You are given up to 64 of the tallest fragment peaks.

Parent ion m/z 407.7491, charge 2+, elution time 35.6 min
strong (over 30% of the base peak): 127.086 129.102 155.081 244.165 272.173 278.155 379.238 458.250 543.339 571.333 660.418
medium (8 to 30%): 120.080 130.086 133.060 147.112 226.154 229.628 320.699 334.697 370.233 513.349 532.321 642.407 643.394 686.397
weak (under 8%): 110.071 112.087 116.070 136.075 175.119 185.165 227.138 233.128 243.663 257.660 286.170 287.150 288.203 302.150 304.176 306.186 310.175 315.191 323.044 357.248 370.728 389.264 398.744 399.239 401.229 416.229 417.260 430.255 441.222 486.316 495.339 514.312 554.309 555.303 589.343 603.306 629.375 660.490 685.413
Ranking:
#1 GPFRIPK: 99%
Modified residues: none; Molecular formula: C39H63N11O8; Theoretical neutral mass: 813.4861 Da; Precursor mass error: -3.0 ppm; Matched intensity: 75%; Cleavages seen: 6 of 6
Labelled peaks: [(458.25, "b4"), (660.42, "y5"), (127.09, "a2"), (244.17, "y2"), (571.33, "b5"), (543.34, "a5"), (379.24, "y6²⁺"), (129.10, "y1-H2O"), (155.08, "b2"), (226.15, "y2-H2O"), (147.11, "y1"), (513.35, "y4"), (643.39, "y5-NH3"), (334.70, "b6²⁺"), (130.09, "y1-NH3"), (120.08, "imm. F"), (229.63, "b4²⁺"), (370.73, "y6-NH3²⁺"), (514.31, "int. PFRI"), (401.23, "int. PFR"), (430.26, "a4"), (304.18, "int. FR"), (286.17, "b5²⁺"), (398.74, "precursor-H2O²⁺"), (357.25, "y3"), (441.22, "b4-NH3"), (399.24, "precursor-NH3²⁺"), (227.14, "y2-NH3"), (112.09, "imm. R-NH3"), (417.26, "int. FRI"), (302.15, "b3"), (495.34, "y4-H2O"), (554.31, "b5-NH3")]

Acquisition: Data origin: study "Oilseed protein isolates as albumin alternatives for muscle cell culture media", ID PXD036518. The protease here was trypsin. Spectra were recorded on Orbitrap Exploris 480 using HCD fragmentation.